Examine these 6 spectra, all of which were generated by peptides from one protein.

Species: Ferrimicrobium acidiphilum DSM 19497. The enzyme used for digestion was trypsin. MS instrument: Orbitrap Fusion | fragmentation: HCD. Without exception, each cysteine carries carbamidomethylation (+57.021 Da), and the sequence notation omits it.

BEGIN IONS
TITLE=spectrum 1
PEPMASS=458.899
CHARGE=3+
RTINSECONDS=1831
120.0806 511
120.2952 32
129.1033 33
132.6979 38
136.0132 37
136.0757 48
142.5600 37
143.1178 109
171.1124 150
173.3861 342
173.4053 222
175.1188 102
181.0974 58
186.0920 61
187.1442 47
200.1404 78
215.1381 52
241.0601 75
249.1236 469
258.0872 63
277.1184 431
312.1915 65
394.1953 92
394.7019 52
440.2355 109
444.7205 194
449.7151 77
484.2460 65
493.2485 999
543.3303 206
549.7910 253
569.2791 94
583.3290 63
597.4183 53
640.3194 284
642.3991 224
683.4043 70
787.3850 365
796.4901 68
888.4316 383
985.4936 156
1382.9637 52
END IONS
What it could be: {"FELPTFAEHQR": "99%"}
Peak identities: 493.2485 is y8^2, 120.0806 is immonium F, 249.1236 is a2, 277.1184 is b2, 888.4316 is y7, 787.3850 is y6, 640.3194 is y5, 549.7910 is y9^2, 444.7205 is y7^2, 985.4936 is y8, 440.2355 is y3, 175.1188 is y1, 569.2791 is y4, 394.1953 is y6^2, 312.1915 is internal LPT, 484.2460 is y8-H2O^2

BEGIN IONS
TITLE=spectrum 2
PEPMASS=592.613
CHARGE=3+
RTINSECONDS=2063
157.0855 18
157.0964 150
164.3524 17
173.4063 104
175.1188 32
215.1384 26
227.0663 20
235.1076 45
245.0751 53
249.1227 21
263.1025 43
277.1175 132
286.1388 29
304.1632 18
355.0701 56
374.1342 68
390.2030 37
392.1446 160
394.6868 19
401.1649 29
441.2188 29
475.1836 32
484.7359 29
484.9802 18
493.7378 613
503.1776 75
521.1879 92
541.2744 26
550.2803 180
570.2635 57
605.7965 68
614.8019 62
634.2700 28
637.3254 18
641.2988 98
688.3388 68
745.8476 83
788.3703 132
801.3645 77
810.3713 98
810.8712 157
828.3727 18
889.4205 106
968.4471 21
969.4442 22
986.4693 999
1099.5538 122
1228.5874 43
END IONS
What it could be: {"GVEDFELPTFAEHQ[Deamidated]R": "99%"}
Peak identities: 986.4693 is y8, 493.7378 is y8^2, 550.2803 is y9^2, 392.1446 is internal EDF, 810.8712 is y13^2 iso1, 157.0964 is b2, 277.1175 is y4-NH3^2, 788.3703 is y6, 1099.5538 is y9, 889.4205 is y7, 810.3713 is y13^2, 641.2988 is y5, 521.1879 is internal EDFE, 745.8476 is y12^2, 801.3645 is b14^2, 688.3388 is y11^2, 374.1342 is internal EDF-H2O, 605.7965 is y10-H2O^2, 614.8019 is y10^2, 570.2635 is y4, 245.0751 is internal ED, 235.1076 is internal DF-CO, 1228.5874 is y10, 263.1025 is internal DF, 390.2030 is internal FEL, 175.1188 is y1, 441.2188 is y3, 286.1388 is b3, 401.1649 is b4, 484.7359 is y8-H2O^2, 541.2744 is y9-H2O^2, 969.4442 is y8-NH3, 968.4471 is y8-H2O, 249.1227 is internal TF, 227.0663 is internal ED-H2O, 394.6868 is y6^2, 304.1632 is y2

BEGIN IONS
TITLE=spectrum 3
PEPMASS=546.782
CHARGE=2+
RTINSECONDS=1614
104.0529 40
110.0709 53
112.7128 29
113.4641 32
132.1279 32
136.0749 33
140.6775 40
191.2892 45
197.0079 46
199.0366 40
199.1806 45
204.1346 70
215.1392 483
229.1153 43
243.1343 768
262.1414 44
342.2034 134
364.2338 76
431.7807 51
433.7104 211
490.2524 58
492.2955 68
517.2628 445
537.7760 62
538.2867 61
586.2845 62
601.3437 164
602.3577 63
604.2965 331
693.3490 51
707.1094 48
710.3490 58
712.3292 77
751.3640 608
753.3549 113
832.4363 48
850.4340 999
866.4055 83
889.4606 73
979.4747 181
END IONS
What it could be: {"LEVFSPGTDK": "99%"}
Peak identities: 850.4340 is y8, 243.1343 is b2, 751.3640 is y7, 215.1392 is a2, 517.2628 is y5, 604.2965 is y6, 979.4747 is y9, 342.2034 is b3, 586.2845 is y6-H2O, 537.7760 is prec-H2O^2, 262.1414 is y2

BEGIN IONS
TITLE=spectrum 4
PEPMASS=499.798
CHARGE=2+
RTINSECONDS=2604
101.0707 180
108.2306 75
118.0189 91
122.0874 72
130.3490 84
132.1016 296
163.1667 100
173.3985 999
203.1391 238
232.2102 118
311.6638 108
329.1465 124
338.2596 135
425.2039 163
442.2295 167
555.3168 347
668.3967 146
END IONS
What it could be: {"QAELLLQAL": "99%"}
Peak identities: 555.3168 is b5, 132.1016 is y1, 203.1391 is y2, 101.0707 is a1, 442.2295 is b4, 425.2039 is b4-NH3, 668.3967 is b6, 329.1465 is b3

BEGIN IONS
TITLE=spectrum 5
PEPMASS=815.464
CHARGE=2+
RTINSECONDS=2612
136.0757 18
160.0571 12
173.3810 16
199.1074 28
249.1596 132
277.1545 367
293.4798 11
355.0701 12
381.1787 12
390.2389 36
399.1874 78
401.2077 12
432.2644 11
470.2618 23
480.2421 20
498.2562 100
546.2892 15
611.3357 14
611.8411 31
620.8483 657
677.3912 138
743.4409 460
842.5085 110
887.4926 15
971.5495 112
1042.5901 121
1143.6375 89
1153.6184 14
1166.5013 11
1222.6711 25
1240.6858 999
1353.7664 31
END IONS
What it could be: {"YLIPTAEVPLTSLGR": "99%"}
Peak identities: 1240.6858 is y12, 620.8483 is y12^2, 743.4409 is y7, 277.1545 is b2, 677.3912 is y13^2, 249.1596 is a2, 1042.5901 is y10, 971.5495 is y9, 842.5085 is y8, 498.2562 is internal PTAEV, 1143.6375 is y11, 399.1874 is internal PTAE, 390.2389 is b3, 611.8411 is y12-H2O^2, 1353.7664 is y13, 199.1074 is internal PT, 1222.6711 is y12-H2O, 136.0757 is immonium Y, 887.4926 is b8

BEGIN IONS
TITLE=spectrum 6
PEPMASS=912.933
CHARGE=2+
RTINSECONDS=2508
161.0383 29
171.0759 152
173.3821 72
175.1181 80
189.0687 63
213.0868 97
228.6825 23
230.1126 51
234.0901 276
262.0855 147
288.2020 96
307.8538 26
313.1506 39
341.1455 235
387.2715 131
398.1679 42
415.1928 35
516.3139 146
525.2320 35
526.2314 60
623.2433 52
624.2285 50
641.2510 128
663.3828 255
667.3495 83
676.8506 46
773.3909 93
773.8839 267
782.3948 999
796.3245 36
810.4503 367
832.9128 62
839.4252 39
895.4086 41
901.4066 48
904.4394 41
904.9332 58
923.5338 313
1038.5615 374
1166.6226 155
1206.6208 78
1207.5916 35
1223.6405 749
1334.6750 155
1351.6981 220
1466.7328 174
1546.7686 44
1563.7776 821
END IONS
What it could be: {"CTPDQGQDLFFEVLR": "99%"}
Peak identities: 782.3948 is y13^2, 1563.7776 is y13, 1223.6405 is y10, 1038.5615 is y8, 810.4503 is y6, 923.5338 is y7, 234.0901 is a2, 773.8839 is y13-NH3^2, 663.3828 is y5, 341.1455 is internal PDQ, 1351.6981 is y11, 1466.7328 is y12, 1334.6750 is y11-NH3, 1166.6226 is y9, 262.0855 is b2, 516.3139 is y4, 387.2715 is y3, 641.2510 is internal PDQGQD, 213.0868 is internal PD, 288.2020 is y2, 773.3909 is y13-H2O^2, 667.3495 is y11-H2O^2, 175.1181 is y1, 1206.6208 is y10-NH3, 832.9128 is y14^2, 398.1679 is internal PDQG

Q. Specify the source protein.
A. Serine--tRNA ligase (serS, A0A0D8FR43).

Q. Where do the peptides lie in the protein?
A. GVEDFELPTFAEHQR (137-151), FELPTFAEHQR (141-151), YLIPTAEVPLTSLGR (239-253), CTPDQGQDLFFEVLR (302-316), QAELLLQAL (317-325), LEVFSPGTDK (349-358).

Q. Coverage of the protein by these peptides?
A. That is 64 of 447 residues, so 14%.